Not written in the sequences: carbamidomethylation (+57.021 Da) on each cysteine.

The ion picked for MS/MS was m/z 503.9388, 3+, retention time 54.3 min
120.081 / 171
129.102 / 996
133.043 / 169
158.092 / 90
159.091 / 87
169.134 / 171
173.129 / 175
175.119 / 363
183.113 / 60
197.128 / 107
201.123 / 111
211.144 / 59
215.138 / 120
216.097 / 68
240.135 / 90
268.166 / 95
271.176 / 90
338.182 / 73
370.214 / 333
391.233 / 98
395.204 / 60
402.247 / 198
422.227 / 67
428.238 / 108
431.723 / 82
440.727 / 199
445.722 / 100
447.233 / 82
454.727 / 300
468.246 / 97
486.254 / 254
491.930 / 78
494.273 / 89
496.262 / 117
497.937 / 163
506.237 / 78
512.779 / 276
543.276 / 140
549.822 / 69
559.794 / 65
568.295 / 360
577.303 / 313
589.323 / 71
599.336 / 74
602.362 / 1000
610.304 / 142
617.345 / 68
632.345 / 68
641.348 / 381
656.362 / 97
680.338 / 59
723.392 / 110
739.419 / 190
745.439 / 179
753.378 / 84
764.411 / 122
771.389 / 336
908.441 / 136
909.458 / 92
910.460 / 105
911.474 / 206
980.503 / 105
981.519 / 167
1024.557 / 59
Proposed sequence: (fo)-SIKELGDHVTNLR
Assignment confidence: high
Close rivals: none in contention
Modified residues: formylation on the N-terminus; Intensity explained: 55%; Bonds covered: 9 of 12; Source protein: Ferritin heavy chain (Fth1, P09528); Protein positions: 145-157; Species: Mus musculus; Measured neutral mass: 1508.795 Da; Order not shown by the fragments: S1-I2, V9-T10, N11-L12
Ions assigned: 158.092 is y1-NH3, 175.119 is y1, 201.123 is a2, 216.097 is TN internal, 271.176 is y2-NH3, 338.182 is HVT internal, 370.214 is y6++, 402.247 is y3, 445.722 is b8-H2O++, 447.233 is y8-H2O++, 454.727 is b8++, 468.246 is b4-H2O, 486.254 is b4, 497.937 is parent-H2O+++, 512.779 is y9++, 568.295 is y10-H2O++, 577.303 is y10++, 599.336 is b5, 602.362 is y5, 632.345 is y11-H2O++, 641.348 is y11++, 656.362 is b6, 739.419 is y6, 753.378 is b7-H2O, 771.389 is b7, 908.441 is b8, 911.474 is y8, 1024.557 is y9

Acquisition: Biological source: Mus musculus. Ribosome-enriched fractions briefly run into 1D SDS gel, reduced (DTT), alkylated (iodoacetamide), in-gel trypsin digested; nano-LC on 500 mm x 75 µm C18 column (Ultimate 3000) with Orbitrap Fusion, DDA and DIA acquisition. Conditions of this sample: strain: CD-1 IGS. Protease for the digest: trypsin. Instrument = Orbitrap Fusion.